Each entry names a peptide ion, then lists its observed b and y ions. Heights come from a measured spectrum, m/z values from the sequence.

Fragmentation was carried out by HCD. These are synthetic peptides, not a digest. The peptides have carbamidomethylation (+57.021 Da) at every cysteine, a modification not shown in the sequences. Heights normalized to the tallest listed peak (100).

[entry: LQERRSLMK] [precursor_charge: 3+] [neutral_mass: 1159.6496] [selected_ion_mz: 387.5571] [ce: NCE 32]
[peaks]
(147.113 40) = y(1)
(242.150 15) = b(2)
(278.153 8) = y(2)
(342.201 19) = b(5) 2+
(371.193 2) = b(3)
(385.717 89) = b(6) 2+
(395.739 34) = y(6) 2+
(442.259 100) = b(7) 2+
(478.269 2) = y(4)
(507.779 68) = b(8) 2+
(524.290 48) = y(8) 2+
(527.294 2) = b(4)
(770.427 2) = b(6)
(883.511 9) = b(7)
END

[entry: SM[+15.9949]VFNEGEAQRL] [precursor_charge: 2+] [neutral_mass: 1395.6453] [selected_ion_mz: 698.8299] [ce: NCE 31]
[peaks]
(235.075 100) = b(2)
(288.203 10) = y(2)
(334.143 51) = b(3)
(416.262 8) = y(3)
(481.212 5) = b(4)
(487.299 19) = y(4)
(595.254 3) = b(5)
(616.341 5) = y(5)
(673.363 48) = y(6)
(724.297 4) = b(6)
(802.405 25) = y(7)
(916.448 52) = y(8)
(1063.517 58) = y(9)
(1162.585 39) = y(10)
END

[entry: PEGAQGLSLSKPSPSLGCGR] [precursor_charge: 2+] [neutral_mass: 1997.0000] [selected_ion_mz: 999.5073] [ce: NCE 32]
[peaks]
(175.119 7) = y(1)
(227.103 7) = b(2)
(284.124 10) = b(3)
(355.161 13) = b(4)
(483.220 14) = b(5)
(653.325 10) = b(7)
(740.357 9) = b(8)
(746.361 10) = y(7)
(833.393 7) = y(8)
(886.460 24) = y(18) 2+
(930.446 100) = y(9)
(950.981 9) = y(19) 2+
(1058.541 19) = y(10)
(1068.568 17) = b(11)
(1145.573 32) = y(11)
(1258.657 14) = y(12)
(1345.689 32) = y(13)
(1458.773 7) = y(14)
(1515.795 16) = y(15)
(1643.853 5) = y(16)
END

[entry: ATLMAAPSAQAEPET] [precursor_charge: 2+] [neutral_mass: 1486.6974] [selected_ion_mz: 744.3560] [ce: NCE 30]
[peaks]
(120.066 3) = y(1)
(173.092 2) = b(2)
(249.108 5) = y(2)
(286.176 5) = b(3)
(346.161 100) = y(3)
(417.217 5) = b(4)
(475.203 3) = y(4)
(488.254 10) = b(5)
(559.291 10) = b(6)
(674.299 1) = y(6)
(743.376 1) = b(8)
(814.413 2) = b(9)
(929.421 13) = y(9)
(942.471 2) = b(10)
(1000.458 4) = y(10)
(1013.508 3) = b(11)
(1071.495 1) = y(11)
(1142.551 3) = b(12)
END

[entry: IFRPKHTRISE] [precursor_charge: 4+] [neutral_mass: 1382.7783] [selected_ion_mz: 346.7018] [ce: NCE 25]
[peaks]
(148.060 5) = y(1)
(235.092 2) = y(2)
(346.210 5) = b(8) 3+
(371.696 11) = y(6) 2+
(375.216 11) = y(9) 3+
(383.905 1) = b(9) 3+
(412.916 18) = b(10) 3+
(424.239 100) = y(10) 3+
(484.270 2) = y(8) 2+
(504.278 2) = y(4)
(518.812 3) = b(8) 2+
(562.320 8) = y(9) 2+
(605.325 11) = y(5)
(642.409 2) = b(5)
(742.384 3) = y(6)
END

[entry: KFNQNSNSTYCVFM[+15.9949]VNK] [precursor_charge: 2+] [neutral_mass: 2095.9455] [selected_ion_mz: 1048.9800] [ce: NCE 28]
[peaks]
(147.113 14) = y(1)
(261.156 100) = y(2)
(276.171 14) = b(2)
(360.224 54) = y(3)
(390.214 6) = b(3)
(507.260 45) = y(4)
(518.272 12) = b(4)
(632.315 12) = b(5)
(654.328 61) = y(5)
(672.786 13) = b(11) 2+
(719.347 11) = b(6)
(722.320 12) = b(12) 2+
(753.396 17) = y(6)
(795.854 8) = b(13) 2+
(833.390 18) = b(7)
(869.372 12) = b(14) 2+
(911.398 5) = y(15) 2+
(913.427 41) = y(7)
(920.422 14) = b(8)
(984.933 5) = y(16) 2+
(1021.470 16) = b(9)
(1076.490 25) = y(8)
(1177.538 17) = y(9)
(1184.533 33) = b(10)
(1264.570 18) = y(10)
(1344.564 21) = b(11)
(1378.613 15) = y(11)
(1443.632 45) = b(12)
(1465.645 22) = y(12)
(1579.688 16) = y(13)
(1590.701 27) = b(13)
(1707.746 7) = y(14)
(1737.736 18) = b(14)
(1821.789 6) = y(15)
(1836.804 6) = b(15)
(1968.858 4) = y(16)
END

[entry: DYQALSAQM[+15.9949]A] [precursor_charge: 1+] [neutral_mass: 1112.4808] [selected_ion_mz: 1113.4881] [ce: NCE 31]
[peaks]
(237.090 42) = y(2)
(279.098 18) = b(2)
(365.149 29) = y(3)
(407.156 67) = b(3)
(436.186 9) = y(4)
(478.193 100) = b(4)
(523.218 17) = y(5)
(591.277 21) = b(5)
(678.309 11) = b(6)
END

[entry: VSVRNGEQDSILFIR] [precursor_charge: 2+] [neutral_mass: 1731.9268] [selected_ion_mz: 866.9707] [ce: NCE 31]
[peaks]
(175.119 68) = y(1)
(187.108 25) = b(2)
(286.176 13) = b(3)
(288.203 13) = y(2)
(435.271 73) = y(3)
(442.277 17) = b(4)
(493.239 4) = b(9) 2+
(536.755 13) = b(10) 2+
(548.355 24) = y(4)
(556.320 8) = b(5)
(593.297 10) = b(11) 2+
(613.342 2) = b(6)
(649.839 7) = b(12) 2+
(661.440 9) = y(5)
(723.373 1) = b(13) 2+
(724.386 5) = y(12) 2+
(742.384 19) = b(7)
(748.472 100) = y(6)
(773.920 5) = y(13) 2+
(779.915 1) = b(14) 2+
(817.436 8) = y(14) 2+
(863.499 13) = y(7)
(870.443 5) = b(8)
(985.470 72) = b(9)
(991.557 19) = y(8)
(1072.502 10) = b(10)
(1120.600 6) = y(9)
(1177.621 11) = y(10)
(1185.586 15) = b(11)
(1291.664 19) = y(11)
(1298.670 14) = b(12)
(1445.738 9) = b(13)
(1447.765 6) = y(12)
(1546.834 12) = y(13)
(1558.822 11) = b(14)
END

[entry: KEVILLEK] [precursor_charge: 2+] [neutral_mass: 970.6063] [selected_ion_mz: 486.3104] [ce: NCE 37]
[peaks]
(147.113 94) = y(1)
(258.145 100) = b(2)
(276.155 57) = y(2)
(357.213 23) = b(3)
(389.239 66) = y(3)
(470.297 29) = b(4)
(502.324 54) = y(4)
(583.381 37) = b(5)
(615.408 34) = y(5)
(696.465 14) = b(6)
(714.476 51) = y(6)
(825.508 9) = b(7)
(843.519 46) = y(7)
END

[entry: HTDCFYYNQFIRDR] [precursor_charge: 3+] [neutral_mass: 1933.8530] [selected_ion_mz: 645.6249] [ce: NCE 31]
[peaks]
(175.119 44) = y(1)
(239.114 34) = b(2)
(290.146 3) = y(2)
(354.141 5) = b(3)
(474.754 28) = y(7) 2+
(514.171 3) = b(4)
(556.286 7) = y(8) 2+
(637.817 13) = y(9) 2+
(661.240 5) = b(5)
(706.399 2) = y(5)
(711.352 15) = y(10) 2+
(791.367 54) = y(11) 2+
(824.303 5) = b(6)
(848.880 62) = y(12) 2+
(880.878 11) = b(13) 2+
(899.404 100) = y(13) 2+
END

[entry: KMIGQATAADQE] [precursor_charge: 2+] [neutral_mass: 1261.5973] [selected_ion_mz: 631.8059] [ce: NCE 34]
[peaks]
(148.060 100) = y(1)
(260.143 13) = b(2)
(276.119 23) = y(2)
(365.699 10) = b(7) 2+
(373.227 53) = b(3)
(391.146 13) = y(3)
(401.218 7) = b(8) 2+
(462.183 3) = y(4)
(533.220 3) = y(5)
(558.307 33) = b(5)
(629.344 43) = b(6)
(730.392 40) = b(7)
(801.429 63) = b(8)
(872.466 53) = b(9)
(890.385 3) = y(9)
(987.493 57) = b(10)
(1003.469 7) = y(10)
(1115.551 7) = b(11)
END

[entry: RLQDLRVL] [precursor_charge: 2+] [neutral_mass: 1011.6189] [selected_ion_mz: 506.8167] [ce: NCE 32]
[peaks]
(132.102 3) = y(1)
(231.170 4) = y(2)
(270.192 5) = b(2)
(387.271 12) = y(3)
(391.735 21) = b(6) 2+
(398.251 4) = b(3)
(500.355 94) = y(4)
(513.278 100) = b(4)
(615.382 2) = y(5)
(626.362 5) = b(5)
(743.441 5) = y(6)
(856.525 6) = y(7)
END